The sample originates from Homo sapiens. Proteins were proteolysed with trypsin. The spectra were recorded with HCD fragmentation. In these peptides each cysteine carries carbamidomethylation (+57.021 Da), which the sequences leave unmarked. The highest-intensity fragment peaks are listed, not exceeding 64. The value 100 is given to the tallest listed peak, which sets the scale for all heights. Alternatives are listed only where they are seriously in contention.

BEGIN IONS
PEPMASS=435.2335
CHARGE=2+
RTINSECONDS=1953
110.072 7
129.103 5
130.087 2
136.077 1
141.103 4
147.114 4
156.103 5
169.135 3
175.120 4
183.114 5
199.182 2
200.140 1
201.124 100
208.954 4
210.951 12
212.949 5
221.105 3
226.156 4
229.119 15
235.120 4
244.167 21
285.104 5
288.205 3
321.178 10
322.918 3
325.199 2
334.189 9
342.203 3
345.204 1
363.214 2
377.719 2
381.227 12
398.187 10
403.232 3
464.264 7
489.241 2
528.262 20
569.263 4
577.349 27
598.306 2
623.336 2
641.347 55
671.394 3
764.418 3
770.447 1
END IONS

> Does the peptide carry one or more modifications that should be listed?
Yes, the peptide carries oxidation on M4.

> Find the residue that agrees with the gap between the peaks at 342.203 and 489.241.
A gap of 147.038 fits methionine (M) with oxidation, residue mass 147.035.

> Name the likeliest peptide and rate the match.
#1 DIIM(ox)HPK (firm, 99%)

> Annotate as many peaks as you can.
110.072 immonium H | 129.103 y1-H2O | 130.087 y1-NH3 | 147.114 y1 | 201.124 a2 | 226.156 y2-H2O | 229.119 b2 | 235.120 internal HP | 244.167 y2 | 285.104 internal M(ox)H | 321.178 y5 2+ | 342.203 b3 | 363.214 y3-H2O | 377.719 y6 2+ | 381.227 y3 | 398.187 internal IM(ox)H | 403.232 parent-CH4SO 2+ | 464.264 y4-CH4SO | 489.241 b4 | 528.262 y4 | 577.349 y5-CH4SO | 641.347 y5

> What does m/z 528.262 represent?
The ion y4 gives the peak at m/z 528.262; it corresponds to the last 4 residues (MHPK), charge 1+.